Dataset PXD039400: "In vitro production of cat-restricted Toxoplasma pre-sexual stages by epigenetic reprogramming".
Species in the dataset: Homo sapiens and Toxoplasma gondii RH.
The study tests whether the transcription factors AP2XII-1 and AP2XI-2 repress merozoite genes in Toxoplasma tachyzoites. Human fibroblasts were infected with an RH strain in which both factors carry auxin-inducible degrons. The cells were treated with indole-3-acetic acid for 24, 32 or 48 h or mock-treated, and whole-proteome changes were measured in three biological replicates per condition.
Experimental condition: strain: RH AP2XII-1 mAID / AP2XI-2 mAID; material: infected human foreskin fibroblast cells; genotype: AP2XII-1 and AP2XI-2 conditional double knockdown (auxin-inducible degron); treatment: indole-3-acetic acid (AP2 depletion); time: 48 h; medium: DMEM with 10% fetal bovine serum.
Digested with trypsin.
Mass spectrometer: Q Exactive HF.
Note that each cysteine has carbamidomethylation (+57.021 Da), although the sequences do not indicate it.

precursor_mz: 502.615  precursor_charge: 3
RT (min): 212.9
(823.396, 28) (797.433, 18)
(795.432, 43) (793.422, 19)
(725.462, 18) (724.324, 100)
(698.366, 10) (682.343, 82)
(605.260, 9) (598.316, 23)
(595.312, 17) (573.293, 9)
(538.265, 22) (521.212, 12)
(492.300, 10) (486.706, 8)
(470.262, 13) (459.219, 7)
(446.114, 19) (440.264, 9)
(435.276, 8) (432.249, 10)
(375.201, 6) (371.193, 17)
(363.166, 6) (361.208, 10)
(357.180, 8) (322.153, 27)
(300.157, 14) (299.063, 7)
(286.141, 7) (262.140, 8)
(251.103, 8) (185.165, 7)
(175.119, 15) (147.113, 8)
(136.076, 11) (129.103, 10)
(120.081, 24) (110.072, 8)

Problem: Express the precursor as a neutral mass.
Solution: (m/z − 1.00728) × 3 = 1504.823 Da.

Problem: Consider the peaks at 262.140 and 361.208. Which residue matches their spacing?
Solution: Taking the difference yields 99.068, in agreement with valine (V), residue mass 99.068.

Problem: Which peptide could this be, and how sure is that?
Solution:
#1 LADAVQIISYAVDK	99%

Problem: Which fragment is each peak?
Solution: {"y1-H2O": 129.103, "Imm-Y": 136.076, "y1": 147.113, "y2": 262.140, "internal DAV": 286.141, "b3": 300.157, "internal ADAV": 357.180, "y3": 361.208, "b4": 371.193, "y4": 432.249, "b5": 470.262, "y5": 595.312, "b6": 598.316, "y6": 682.343, "y7": 795.432}